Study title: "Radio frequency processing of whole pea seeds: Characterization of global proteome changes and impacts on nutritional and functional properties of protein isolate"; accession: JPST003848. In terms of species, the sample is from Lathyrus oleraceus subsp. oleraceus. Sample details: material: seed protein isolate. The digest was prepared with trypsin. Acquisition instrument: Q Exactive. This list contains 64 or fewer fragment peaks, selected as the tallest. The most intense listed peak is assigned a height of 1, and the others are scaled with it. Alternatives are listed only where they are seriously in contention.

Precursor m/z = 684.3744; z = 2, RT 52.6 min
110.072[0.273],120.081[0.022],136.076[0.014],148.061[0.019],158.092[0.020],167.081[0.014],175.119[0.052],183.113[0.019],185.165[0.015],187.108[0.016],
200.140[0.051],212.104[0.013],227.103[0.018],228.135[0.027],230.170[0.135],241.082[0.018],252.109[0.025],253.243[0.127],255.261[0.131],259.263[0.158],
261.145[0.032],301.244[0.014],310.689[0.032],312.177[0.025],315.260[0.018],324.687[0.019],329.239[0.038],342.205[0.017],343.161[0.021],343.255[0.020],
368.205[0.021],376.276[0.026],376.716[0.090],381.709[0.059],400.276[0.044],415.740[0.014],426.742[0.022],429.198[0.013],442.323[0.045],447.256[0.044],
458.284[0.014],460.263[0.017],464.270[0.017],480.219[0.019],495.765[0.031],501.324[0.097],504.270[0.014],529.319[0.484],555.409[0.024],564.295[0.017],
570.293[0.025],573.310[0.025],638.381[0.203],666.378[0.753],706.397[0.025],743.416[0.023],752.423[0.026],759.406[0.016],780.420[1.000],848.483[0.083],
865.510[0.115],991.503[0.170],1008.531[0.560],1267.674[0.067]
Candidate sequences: {"(tmt)-LGEHNIDVLE": "high"}
Monoisotopic mass: 1366.7295 Da
Intensity explained: 74%
Bonds covered: 9 of 9
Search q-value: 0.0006
Species: Sus scrofa
Neutral mass: 1366.734 Da
Cleavage: one end was not made by the enzyme
Residues whose order the peaks leave open: none
Explained peaks:
| m/z | ion |
|---|---|
| 110.072 | imm H |
| 148.061 | y1 |
| 200.140 | NI-28 internal |
| 228.135 | NI internal |
| 230.170 | tag ion |
| 252.109 | HN internal |
| 261.145 | y2 |
| 315.260 | a1 |
| 342.205 | y3-18 |
| 343.161 | NID internal |
| 343.255 | b1 |
| 381.709 | b5-18^2+ |
| 400.276 | b2 |
| 447.256 | b6^2+ |
| 480.219 | HNID internal |
| 495.765 | b7-18^2+ |
| 501.324 | a3 |
| 529.319 | b3 |
| 638.381 | a4 |
| 666.378 | b4 |
| 752.423 | a5 |
| 780.420 | b5 |
| 991.503 | b7-17 |
| 1008.531 | b7 |